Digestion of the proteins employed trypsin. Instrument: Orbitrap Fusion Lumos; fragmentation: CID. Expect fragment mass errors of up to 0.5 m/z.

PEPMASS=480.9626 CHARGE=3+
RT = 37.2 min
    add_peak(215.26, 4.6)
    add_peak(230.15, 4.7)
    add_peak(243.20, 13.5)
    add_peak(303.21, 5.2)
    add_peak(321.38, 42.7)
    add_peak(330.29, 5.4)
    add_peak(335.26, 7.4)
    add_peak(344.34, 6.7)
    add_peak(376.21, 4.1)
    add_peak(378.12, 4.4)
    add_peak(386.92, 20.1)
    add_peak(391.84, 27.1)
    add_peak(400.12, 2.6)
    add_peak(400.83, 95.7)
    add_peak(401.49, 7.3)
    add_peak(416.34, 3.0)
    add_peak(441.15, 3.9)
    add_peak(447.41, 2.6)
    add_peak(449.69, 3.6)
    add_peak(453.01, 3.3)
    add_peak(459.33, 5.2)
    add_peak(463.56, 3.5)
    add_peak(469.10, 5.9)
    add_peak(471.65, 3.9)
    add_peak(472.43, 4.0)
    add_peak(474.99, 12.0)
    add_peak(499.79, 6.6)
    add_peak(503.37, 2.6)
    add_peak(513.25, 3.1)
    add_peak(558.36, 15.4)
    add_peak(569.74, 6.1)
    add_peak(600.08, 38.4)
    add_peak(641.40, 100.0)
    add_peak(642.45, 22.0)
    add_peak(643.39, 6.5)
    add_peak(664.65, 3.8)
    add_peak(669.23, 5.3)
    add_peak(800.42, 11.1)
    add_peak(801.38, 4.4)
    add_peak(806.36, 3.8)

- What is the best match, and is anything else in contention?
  {"LESLK[+229.1629]PQIGAR": "99%"}

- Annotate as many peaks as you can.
  y3 = 303.21, y4 = 416.34, y6 = 641.40, y6++ = 321.38, y7++ = 499.79, y9++ = 600.08, y10++ = 664.65, b2 = 243.20, b3 = 330.29, b5 = 800.42, b5++ = 400.83, b5-H2O++ = 391.84, a2 = 215.26, p-H2O+++ = 474.99, y6 isotope = 642.45, b5 isotope = 801.38

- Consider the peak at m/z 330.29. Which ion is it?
  The peak at m/z 330.29 is assigned to b3, which represents the first 3 residues (LES), charge 1+.

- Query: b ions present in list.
  b2, b3 and b5.

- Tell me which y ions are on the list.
  y3, y4, y6, y7, y9 and y10.